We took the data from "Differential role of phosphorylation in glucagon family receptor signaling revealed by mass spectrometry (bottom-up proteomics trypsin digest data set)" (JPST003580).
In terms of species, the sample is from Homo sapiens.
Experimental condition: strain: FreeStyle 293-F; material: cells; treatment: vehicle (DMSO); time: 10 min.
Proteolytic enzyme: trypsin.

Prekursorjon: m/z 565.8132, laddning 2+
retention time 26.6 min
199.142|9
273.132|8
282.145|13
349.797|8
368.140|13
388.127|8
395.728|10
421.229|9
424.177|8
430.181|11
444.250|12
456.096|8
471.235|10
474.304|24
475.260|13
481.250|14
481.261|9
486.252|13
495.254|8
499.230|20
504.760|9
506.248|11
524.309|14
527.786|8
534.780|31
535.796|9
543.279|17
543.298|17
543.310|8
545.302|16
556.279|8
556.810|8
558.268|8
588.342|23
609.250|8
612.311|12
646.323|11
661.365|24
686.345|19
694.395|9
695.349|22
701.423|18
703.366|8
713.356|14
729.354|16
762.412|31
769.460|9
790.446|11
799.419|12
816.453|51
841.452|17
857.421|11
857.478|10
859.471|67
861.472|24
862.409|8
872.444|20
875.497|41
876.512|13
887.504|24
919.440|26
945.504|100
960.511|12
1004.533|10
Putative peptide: [Carbamidomethyl]-KEDINLSVR, probability 70%; else K[Carbamidomethyl]EDINLSVR, probability 15%
Organism: Homo sapiens; Observed mass: 1129.612 Da
Marked peaks (top candidate):
199.142|9 n/a
273.132|8 n/a
282.145|13 n/a
349.797|8 n/a
368.140|13 n/a
388.127|8 n/a
395.728|10 n/a
421.229|9 n/a
424.177|8 n/a
430.181|11 n/a
444.250|12 n/a
456.096|8 n/a
471.235|10 n/a
474.304|24 y4
475.260|13 n/a
481.250|14 n/a
481.261|9 n/a
486.252|13 n/a
495.254|8 n/a
499.230|20 n/a
504.760|9 n/a
506.248|11 n/a
524.309|14 n/a
527.786|8 n/a
534.780|31 n/a
535.796|9 n/a
543.279|17 b4
543.298|17 n/a
543.310|8 n/a
545.302|16 n/a
556.279|8 n/a
556.810|8 parent-H2O²⁺
558.268|8 n/a
588.342|23 y5
609.250|8 n/a
612.311|12 n/a
646.323|11 n/a
661.365|24 n/a
686.345|19 n/a
694.395|9 n/a
695.349|22 n/a
701.423|18 y6
703.366|8 n/a
713.356|14 n/a
729.354|16 n/a
762.412|31 n/a
769.460|9 n/a
790.446|11 n/a
799.419|12 y7-NH3
816.453|51 y7
841.452|17 n/a
857.421|11 b7
857.478|10 n/a
859.471|67 n/a
861.472|24 n/a
862.409|8 n/a
872.444|20 n/a
875.497|41 n/a
876.512|13 n/a
887.504|24 n/a
919.440|26 n/a
945.504|100 y8
960.511|12 n/a
1004.533|10 n/a